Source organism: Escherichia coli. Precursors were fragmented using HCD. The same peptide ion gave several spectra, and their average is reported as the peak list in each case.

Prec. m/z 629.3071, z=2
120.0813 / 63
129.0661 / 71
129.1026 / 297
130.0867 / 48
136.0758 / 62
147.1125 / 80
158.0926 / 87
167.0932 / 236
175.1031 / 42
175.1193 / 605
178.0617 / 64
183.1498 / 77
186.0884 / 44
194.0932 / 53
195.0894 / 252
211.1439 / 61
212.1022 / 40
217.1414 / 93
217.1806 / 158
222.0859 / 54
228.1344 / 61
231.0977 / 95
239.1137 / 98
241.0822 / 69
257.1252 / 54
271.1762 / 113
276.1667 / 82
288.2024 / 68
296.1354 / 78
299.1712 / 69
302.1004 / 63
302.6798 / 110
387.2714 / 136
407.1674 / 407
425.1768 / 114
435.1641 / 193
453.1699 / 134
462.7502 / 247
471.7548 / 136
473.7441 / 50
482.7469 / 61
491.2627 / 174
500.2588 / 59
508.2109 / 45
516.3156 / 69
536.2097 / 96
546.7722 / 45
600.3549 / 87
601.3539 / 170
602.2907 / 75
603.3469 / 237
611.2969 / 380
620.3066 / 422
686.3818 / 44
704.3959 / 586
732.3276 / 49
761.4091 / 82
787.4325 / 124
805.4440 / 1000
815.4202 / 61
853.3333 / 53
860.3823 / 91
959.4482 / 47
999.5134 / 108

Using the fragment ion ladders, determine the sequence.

Charge 2+ and m/z 629.3071 put the neutral mass of the precursor at 1256.600 Da.

The y series is read from the C-terminus and starts from water plus a proton (19.018):
y1 175.1193: +156.1015 = R
y2 288.2024: +113.0831 = L/I
y3 387.2714: +99.0690 = V
y4 516.3156: +129.0442 = E
y5 603.3469: +87.0313 = S
y6 704.3959: +101.0490 = T
y7 805.4440: +101.0481 = T
y9 999.5134: +194.0694 = maybe G + H; order not shown
Intact peptide (MH+) less the final y ion: 258.09 = a mass that would fit E + E

The steps fix <258.09><194.0694>TTSEVLR, where a mass stands for residues that they leave open. Leu and Ile weigh the same, so both are written L.

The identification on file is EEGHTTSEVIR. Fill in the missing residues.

The gap of 258.09 is EE, calculated 258.085.
The gap of 194.0694 is GH, calculated 194.080.
Whole peptide: calculated 1256.600 Da, measured 1256.600.

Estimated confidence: confident
Matched peaks:
* 175.12 = y1 +R
* 288.20 = y2 +I
* 387.27 = y3 +V
* 516.32 = y4 +E
* 603.35 = y5 +S
* 704.40 = y6 +T
* 805.44 = y7 +T
* 471.75 = y8^2 +H
* 999.51 = y9 +G
* 453.17 = b4
* 158.09 = y1-17
* 271.18 = y2-17
* 686.38 = y6-18
* 787.43 = y7-18
* 462.75 = y8-18^2
* 491.26 = y9-18^2
* 241.08 = b2-18
* 435.16 = b4-18
* 536.21 = b5-18
* 853.33 = b8-18
* 231.10 = a2
* 425.18 = a4
* 620.31 = prec-18^2
* 167.09 = internal GH-28
* 195.09 = internal GH
* 239.11 = internal HT
* 296.14 = internal GHT